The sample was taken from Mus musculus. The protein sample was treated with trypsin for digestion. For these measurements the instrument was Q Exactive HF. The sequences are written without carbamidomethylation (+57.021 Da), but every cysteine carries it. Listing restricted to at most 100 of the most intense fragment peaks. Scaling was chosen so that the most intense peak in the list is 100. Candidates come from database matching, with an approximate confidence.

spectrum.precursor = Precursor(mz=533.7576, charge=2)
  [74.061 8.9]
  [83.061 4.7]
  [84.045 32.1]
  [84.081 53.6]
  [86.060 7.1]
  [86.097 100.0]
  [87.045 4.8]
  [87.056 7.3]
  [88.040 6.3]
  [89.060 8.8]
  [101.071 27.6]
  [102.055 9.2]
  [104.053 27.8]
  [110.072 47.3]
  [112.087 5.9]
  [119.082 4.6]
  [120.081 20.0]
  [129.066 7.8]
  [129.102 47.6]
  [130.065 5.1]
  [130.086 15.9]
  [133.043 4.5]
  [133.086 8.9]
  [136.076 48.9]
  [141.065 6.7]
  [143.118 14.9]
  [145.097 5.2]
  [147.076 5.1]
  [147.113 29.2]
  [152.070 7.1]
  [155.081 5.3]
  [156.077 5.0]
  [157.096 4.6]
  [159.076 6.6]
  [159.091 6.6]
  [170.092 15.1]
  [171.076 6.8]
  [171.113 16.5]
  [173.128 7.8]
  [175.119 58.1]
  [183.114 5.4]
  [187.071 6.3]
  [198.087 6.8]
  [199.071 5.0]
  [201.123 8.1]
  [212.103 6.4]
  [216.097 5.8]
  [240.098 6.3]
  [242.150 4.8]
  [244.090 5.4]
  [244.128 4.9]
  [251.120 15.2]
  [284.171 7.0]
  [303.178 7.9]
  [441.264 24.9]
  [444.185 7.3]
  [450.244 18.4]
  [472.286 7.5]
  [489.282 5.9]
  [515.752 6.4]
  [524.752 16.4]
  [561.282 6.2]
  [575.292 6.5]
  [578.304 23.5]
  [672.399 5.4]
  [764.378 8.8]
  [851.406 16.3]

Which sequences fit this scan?
QSSWQFQR, probability 0.99

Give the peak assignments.
175.119: y1 | 303.178: y2 | 450.244: y3 | 578.304: y4 | 764.378: y5 | 851.406: y6 | 216.097: b2 | 561.282: y4-NH3 | 198.087: b2-H2O | 199.071: b2-NH3 | 101.071: a1 | 524.752: precursor-H2O++ | 84.045: imm(Q-NH3) | 112.087: imm(R-NH3) | 120.081: imm(F) | 159.091: imm(W)

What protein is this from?
Filamin A-interacting protein 1-like (Filip1l, Q6P6L0), residues 1037 to 1044.

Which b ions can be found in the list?
b2.

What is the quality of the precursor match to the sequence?
Error in ppm: +1.4 (calculated m/z 533.7569).